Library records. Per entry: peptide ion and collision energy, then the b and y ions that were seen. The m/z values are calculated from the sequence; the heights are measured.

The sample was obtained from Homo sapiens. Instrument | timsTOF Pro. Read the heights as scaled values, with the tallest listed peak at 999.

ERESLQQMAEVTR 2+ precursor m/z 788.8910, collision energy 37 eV
-----
276.167 ... 887 <y2+>
286.151 ... 252 <b2+>
375.235 ... 570 <y3+>
415.194 ... 541 <b3+>
502.226 ... 233 <b4+>
504.278 ... 420 <y4+>
575.315 ... 430 <y5+>
615.310 ... 467 <b5+>
706.355 ... 504 <y6+>
743.368 ... 999 <b6+>
834.414 ... 215 <y7+>
962.472 ... 392 <y8+>
1073.504 ... 112 <b9+>
1075.556 ... 261 <y9+>
1202.547 ... 196 <b10+>
1301.615 ... 233 <b11+>
-----

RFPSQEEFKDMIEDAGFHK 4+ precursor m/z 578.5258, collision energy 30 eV
-----
284.172 ... 510 <y2+>
304.177 ... 203 <b2+>
373.185 ... 224 <b6++>
401.230 ... 166 <b3+>
402.188 ... 473 <y7++>
431.240 ... 151 <y3+>
488.262 ... 312 <y4+>
559.299 ... 270 <y5+>
575.288 ... 229 <b9++>
616.320 ... 203 <b5+>
632.801 ... 666 <b10++>
645.811 ... 999 <y11++>
674.326 ... 260 <y6+>
698.322 ... 250 <b11++>
719.345 ... 255 <y12++>
745.363 ... 219 <b6+>
754.864 ... 203 <b12++>
803.368 ... 302 <y7+>
874.405 ... 370 <b7+>
876.898 ... 57 <b14++>
912.417 ... 187 <y15++>
916.452 ... 265 <y8+>
1021.474 ... 120 <b8+>
-----

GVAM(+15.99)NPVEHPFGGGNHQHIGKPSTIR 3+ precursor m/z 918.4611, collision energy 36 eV
-----
228.134 ... 444 <b3+>
573.336 ... 999 <y5+>
758.452 ... 728 <y7+>
871.536 ... 136 <y8+>
941.924 ... 419 <b18++>
998.466 ... 506 <b19++>
1008.595 ... 679 <y9+>
1026.976 ... 284 <b20++>
1263.625 ... 308 <y23++>
1290.132 ... 271 <b25++>
1299.143 ... 555 <y24++>
-----

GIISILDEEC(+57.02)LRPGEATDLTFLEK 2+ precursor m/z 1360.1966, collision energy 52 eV
-----
276.155 ... 999 <y2+>
389.239 ... 163 <y3+>
536.308 ... 155 <y4+>
597.397 ... 434 <b6+>
750.440 ... 194 <y6+>
865.467 ... 178 <y7+>
-----

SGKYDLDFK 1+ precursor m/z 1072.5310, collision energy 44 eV
-----
294.181 ... 685 <y2+>
409.208 ... 714 <y3+>
436.219 ... 314 <b4+>
522.292 ... 599 <y4+>
551.246 ... 400 <b5+>
637.319 ... 657 <y5+>
664.330 ... 999 <b6+>
779.357 ... 757 <b7+>
800.383 ... 143 <y6+>
926.425 ... 614 <b8+>
-----

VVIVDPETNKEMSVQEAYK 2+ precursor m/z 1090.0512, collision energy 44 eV
-----
310.176 ... 957 <y2+>
312.228 ... 872 <b3+>
510.256 ... 468 <y4+>
526.324 ... 999 <b5+>
638.314 ... 744 <y5+>
752.419 ... 489 <b7+>
824.415 ... 638 <y7+>
955.455 ... 829 <y8+>
1084.498 ... 489 <y9+>
1653.779 ... 659 <y14+>
-----

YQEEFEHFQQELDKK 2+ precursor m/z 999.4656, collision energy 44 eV
-----
275.208 ... 999 <y2+>
292.129 ... 509 <b2+>
390.235 ... 509 <y3+>
421.172 ... 480 <b3+>
503.319 ... 460 <y4+>
550.214 ... 450 <b4+>
632.361 ... 270 <y5+>
697.283 ... 519 <b5+>
760.420 ... 320 <y6+>
826.325 ... 120 <b6+>
888.479 ... 370 <y7+>
1035.547 ... 669 <y8+>
1110.453 ... 270 <b8+>
1172.606 ... 120 <y9+>
1238.511 ... 130 <b9+>
-----

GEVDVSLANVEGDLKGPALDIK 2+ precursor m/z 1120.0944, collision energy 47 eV
-----
260.197 ... 367 <y2+>
375.224 ... 645 <y3+>
500.235 ... 999 <b5+>
587.267 ... 303 <b6+>
656.398 ... 519 <y6+>
700.351 ... 506 <b7+>
713.419 ... 809 <y7+>
771.388 ... 126 <b8+>
841.514 ... 126 <y8+>
954.598 ... 126 <y9+>
984.500 ... 126 <b10+>
1113.542 ... 152 <b11+>
1468.801 ... 645 <y14+>
-----

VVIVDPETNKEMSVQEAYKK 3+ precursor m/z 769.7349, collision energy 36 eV
-----
199.144 ... 225 <b2+>
275.208 ... 345 <y2+>
312.228 ... 661 <b3+>
411.297 ... 94 <b4+>
438.271 ... 87 <y3+>
509.308 ... 102 <y4+>
526.324 ... 120 <b5+>
542.279 ... 87 <y9++>
638.351 ... 312 <y5+>
670.848 ... 36 <y11++>
721.863 ... 87 <b13++>
727.869 ... 138 <y12++>
766.409 ... 193 <y6+>
771.398 ... 109 <b14++>
778.393 ... 36 <y13++>
865.478 ... 76 <y7+>
891.441 ... 890 <y15++>
948.954 ... 251 <y16++>
952.510 ... 98 <y8+>
998.488 ... 999 <y17++>
1055.030 ... 519 <y18++>
1083.550 ... 102 <y9+>
1104.564 ... 218 <y19++>
1212.593 ... 189 <y10+>
1224.647 ... 36 <b11+>
-----

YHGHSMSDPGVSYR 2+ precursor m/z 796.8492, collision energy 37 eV
-----
301.130 ... 181 <b2+>
358.151 ... 162 <b3+>
425.214 ... 30 <y3+>
495.210 ... 176 <b4+>
581.304 ... 152 <y5+>
582.242 ... 141 <b5+>
678.357 ... 999 <y6+>
713.282 ... 87 <b6+>
793.384 ... 76 <y7+>
880.416 ... 89 <y8+>
915.341 ... 246 <b8+>
1011.456 ... 125 <y9+>
1069.416 ... 62 <b10+>
1098.488 ... 95 <y10+>
1235.547 ... 65 <y11+>
1292.569 ... 30 <y12+>
-----